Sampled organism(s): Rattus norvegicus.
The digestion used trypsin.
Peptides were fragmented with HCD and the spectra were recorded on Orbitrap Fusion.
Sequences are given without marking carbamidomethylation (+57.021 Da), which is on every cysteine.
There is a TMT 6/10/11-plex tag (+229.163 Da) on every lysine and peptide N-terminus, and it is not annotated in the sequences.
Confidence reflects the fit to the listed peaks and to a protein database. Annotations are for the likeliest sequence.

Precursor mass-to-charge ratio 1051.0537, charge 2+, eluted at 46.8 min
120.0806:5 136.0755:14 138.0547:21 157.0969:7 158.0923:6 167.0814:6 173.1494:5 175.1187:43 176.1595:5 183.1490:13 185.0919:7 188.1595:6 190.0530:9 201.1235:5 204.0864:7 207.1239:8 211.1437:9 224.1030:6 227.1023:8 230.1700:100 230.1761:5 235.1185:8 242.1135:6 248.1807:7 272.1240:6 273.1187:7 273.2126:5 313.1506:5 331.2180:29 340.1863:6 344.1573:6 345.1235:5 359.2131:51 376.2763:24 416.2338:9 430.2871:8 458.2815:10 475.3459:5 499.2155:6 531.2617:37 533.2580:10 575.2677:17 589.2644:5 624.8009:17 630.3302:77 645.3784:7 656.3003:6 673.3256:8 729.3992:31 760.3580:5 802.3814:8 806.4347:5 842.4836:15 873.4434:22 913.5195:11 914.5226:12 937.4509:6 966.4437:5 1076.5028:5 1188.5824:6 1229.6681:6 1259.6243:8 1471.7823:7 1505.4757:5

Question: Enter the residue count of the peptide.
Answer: It has 19 residues.

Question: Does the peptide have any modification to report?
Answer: None.

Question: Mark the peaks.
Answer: 175.1187 [y1] | 673.3256 [y7] | 760.3580 [y8] | 873.4434 [y9] | 1188.5824 [y12] | 1259.6243 [y13] | 1471.7823 [y15] | 359.2131 [b1] | 458.2815 [b2] | 630.3302 [b4] | 729.3992 [b5] | 842.4836 [b6] | 913.5195 [b7] | 158.0923 [y1-NH3] | 273.1187 [y2-NH3] | 344.1573 [y3-NH3] | 656.3003 [y7-NH3] | 331.2180 [a1] | 430.2871 [a2] | 157.0969 [int. VG] | 167.0814 [int. SP-H2O] | 185.0919 [int. SP] | 201.1235 [int. LS] | 224.1030 [int. PSG-H2O] | 242.1135 [int. PSG] | 272.1240 [int. VGD] | 313.1506 [int. PSGA] | 499.2155 [int. PSGAAD] | 230.1700 [intact tag] | 914.5226 [b7 isotope]

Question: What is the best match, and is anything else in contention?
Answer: EVGDVIALSDISPSGAADR (99%)

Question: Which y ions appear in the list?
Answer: y1, y7, y8, y9, y12, y13 and y15.